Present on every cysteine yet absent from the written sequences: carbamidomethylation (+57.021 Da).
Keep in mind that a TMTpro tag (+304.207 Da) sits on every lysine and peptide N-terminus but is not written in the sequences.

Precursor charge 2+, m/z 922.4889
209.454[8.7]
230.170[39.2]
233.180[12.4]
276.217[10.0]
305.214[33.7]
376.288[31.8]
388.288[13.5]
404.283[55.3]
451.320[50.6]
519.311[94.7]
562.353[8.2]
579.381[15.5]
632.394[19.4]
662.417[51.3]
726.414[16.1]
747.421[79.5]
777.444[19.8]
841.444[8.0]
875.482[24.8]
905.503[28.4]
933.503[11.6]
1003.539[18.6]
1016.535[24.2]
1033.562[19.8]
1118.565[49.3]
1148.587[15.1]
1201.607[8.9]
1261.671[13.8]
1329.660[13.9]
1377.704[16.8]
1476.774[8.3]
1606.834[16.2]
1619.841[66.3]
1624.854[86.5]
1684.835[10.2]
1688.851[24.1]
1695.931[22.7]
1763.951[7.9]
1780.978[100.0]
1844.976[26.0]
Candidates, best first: {"VDIDQGADM[Oxidation]QK": "99%"}
PTMs: oxidation on M9; Formula: C65[13C]14H132N16[15N]4O27S; Mass error: -0.5 ppm; Explained intensity: 57%; Bond coverage: 9 of 10; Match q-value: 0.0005; Species: Homo sapiens; Observed mass: 1842.963 Da
Peak annotations: {"b2+": 519.311, "b4+": 747.421, "b1+": 404.283, "y3-CH4SO+": 662.417, "y1+": 451.320, "b8+": 1118.565, "intact tag": 305.214, "a1+": 376.288, "y6-CH4SO+": 905.503, "b5+": 875.482, "y4-CH4SO+": 777.444, "y7-CH4SO+": 1033.562, "b3+": 632.394, "b7+": 1003.539, "y3+": 726.414, "y2+": 579.381, "y8-CH4SO+": 1148.587, "b10-CH4SO+": 1329.660, "y9-CH4SO+": 1261.671, "b9-CH4SO+": 1201.607, "y2-NH3+": 562.353, "y4+": 841.444}

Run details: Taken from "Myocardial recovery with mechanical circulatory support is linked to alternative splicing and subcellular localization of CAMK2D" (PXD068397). Taxon: Homo sapiens. The protease here was trypsin. Spectrometer: Q Exactive HF-X. Where isotope peaks gave a fragment's charge, it was converted to its singly charged m/z.